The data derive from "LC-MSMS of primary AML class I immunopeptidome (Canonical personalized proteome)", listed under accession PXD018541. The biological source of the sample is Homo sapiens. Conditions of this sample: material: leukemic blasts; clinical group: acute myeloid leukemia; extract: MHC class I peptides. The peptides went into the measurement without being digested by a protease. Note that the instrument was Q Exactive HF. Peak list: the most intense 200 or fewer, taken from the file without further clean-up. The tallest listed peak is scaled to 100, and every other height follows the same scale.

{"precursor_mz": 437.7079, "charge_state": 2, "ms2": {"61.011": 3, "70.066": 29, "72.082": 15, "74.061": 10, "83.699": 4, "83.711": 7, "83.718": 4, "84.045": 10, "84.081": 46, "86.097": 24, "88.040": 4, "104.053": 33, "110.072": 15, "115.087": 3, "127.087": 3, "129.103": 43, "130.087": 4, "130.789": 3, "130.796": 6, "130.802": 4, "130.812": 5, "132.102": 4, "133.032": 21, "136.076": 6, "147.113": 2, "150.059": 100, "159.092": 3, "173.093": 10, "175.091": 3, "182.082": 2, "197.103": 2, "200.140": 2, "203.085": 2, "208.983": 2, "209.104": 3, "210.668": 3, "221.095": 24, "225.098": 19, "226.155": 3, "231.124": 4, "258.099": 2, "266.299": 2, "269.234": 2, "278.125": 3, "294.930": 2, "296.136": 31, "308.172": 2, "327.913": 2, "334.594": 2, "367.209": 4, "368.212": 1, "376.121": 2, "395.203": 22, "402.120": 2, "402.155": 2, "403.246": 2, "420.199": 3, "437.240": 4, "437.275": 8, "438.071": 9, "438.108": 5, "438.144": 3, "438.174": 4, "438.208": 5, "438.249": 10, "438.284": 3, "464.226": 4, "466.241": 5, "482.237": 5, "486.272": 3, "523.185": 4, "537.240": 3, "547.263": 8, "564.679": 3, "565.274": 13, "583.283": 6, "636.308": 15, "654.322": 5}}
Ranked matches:
1. SHAVSTAAM (0.99)
PTMs: none
Chemical formula: C35H59N11O13S
Calculated mass: 873.4015 Da
Error: -0.2 ppm
Taxon: Homo sapiens
Fragment assignments:
| m/z | ion |
|---|---|
| 150.059 | y1 |
| 221.095 | y2 |
| 225.098 | b2 |
| 296.136 | b3 |
| 395.203 | b4 |
| 482.237 | b5 |
| 583.283 | b6 |
| 654.322 | b7 |
| 203.085 | y2-18 |
| 278.125 | b3-18 |
| 464.226 | b5-18 |
| 565.274 | b6-18 |
| 636.308 | b7-18 |
| 197.103 | a2 |
| 367.209 | a4 |
| 173.093 | int. TA |
| 209.104 | int. HA |
| 308.172 | int. HAV |
| 72.082 | imm. V |
| 74.061 | imm. T |
| 104.053 | imm. M |
| 110.072 | imm. H |
| 368.212 | a4+i |